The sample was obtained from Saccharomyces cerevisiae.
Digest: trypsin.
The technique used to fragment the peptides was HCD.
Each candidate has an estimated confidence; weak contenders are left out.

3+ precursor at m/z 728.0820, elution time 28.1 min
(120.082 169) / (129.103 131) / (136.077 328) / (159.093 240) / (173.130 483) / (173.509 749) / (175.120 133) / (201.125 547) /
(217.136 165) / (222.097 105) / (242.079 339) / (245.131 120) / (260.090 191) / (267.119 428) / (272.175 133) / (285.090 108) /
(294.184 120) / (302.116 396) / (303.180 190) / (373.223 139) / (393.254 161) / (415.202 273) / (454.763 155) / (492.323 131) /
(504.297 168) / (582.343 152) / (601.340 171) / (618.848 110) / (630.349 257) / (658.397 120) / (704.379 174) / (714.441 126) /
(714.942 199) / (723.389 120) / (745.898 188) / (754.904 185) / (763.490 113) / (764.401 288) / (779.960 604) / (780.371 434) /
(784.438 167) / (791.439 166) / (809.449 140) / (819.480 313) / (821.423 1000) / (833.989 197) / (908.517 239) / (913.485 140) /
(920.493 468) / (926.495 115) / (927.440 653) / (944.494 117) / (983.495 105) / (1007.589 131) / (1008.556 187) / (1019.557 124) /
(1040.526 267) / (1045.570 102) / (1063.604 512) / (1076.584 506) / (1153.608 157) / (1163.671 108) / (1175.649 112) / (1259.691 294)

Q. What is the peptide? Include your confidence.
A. TVVDTPPVVVVGVVGYVETPR, probability 99%

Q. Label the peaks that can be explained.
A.
| m/z | ion |
|---|---|
| 175.12 | y1 +R |
| 272.18 | y2 +P |
| 373.22 | y3 +T |
| 601.34 | y5 +VE |
| 764.40 | y6 +Y |
| 821.42 | y7 +G |
| 920.49 | y8 +V |
| 1019.56 | y9 +V |
| 1076.58 | y10 +G |
| 1175.65 | y11 +V |
| 833.99 | y16(2+) |
| 201.13 | b2 +TV |
| 809.45 | b8 |
| 908.52 | b9 +V |
| 1007.59 | b10 +V |
| 1163.67 | b12 +VG |
| 791.44 | b8-18 |
| 173.13 | a2 |
| 294.18 | internal PPV |
| 393.25 | internal PPVV |
| 492.32 | internal PPVVV |
| 136.08 | Y immonium |

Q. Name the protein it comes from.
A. Large ribosomal subunit protein uL3 (RPL3, P14126), residues 77 to 97.

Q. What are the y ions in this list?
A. y1, y2, y3, y5, y6, y7, y8, y9, y10, y11 and y16.

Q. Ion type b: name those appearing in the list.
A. b2, b8, b9, b10 and b12.

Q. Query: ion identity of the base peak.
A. Ion y7 is the peak at m/z 821.423: the last 7 residues (GYVETPR), charge 1+.